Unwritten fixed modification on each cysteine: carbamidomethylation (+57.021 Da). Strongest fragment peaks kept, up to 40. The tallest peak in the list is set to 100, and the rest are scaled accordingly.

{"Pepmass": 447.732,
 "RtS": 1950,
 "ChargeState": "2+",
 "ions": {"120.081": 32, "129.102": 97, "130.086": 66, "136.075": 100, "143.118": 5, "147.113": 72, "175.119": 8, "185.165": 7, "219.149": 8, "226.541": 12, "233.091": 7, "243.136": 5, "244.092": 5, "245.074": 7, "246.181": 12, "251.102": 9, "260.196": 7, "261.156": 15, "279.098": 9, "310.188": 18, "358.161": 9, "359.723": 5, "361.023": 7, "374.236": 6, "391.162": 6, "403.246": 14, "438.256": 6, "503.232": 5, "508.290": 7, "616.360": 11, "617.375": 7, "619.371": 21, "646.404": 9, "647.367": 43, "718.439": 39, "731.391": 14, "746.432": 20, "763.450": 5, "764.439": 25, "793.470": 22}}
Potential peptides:
1. YDELLNK | 0.99
Modifications: none | Formula: C40H63N9O14 | Theoretical neutral mass: 893.4494 Da | Share of listed intensity explained: 52% | Bond coverage: 5 of 6 | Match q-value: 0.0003 | Order taken from the database: E3-L4
Explained peaks:
| m/z | ion |
|---|---|
| 129.102 | y1-18 |
| 130.086 | y1-17 |
| 136.075 | Imm-Y |
| 147.113 | y1 |
| 251.102 | a2 |
| 261.156 | y2 |
| 279.098 | b2 |
| 358.161 | DEL internal |
| 374.236 | y3 |
| 616.360 | y5 |
| 731.391 | y6 |

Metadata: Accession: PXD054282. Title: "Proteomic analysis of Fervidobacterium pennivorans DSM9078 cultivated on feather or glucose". Derived from Fervidobacterium pennivorans DSM 9078. Sample details: strain: DSM 9078; genome: CP003260. Proteins were subjected to digestion with trypsin. Acquisition instrument: Orbitrap Exploris 480.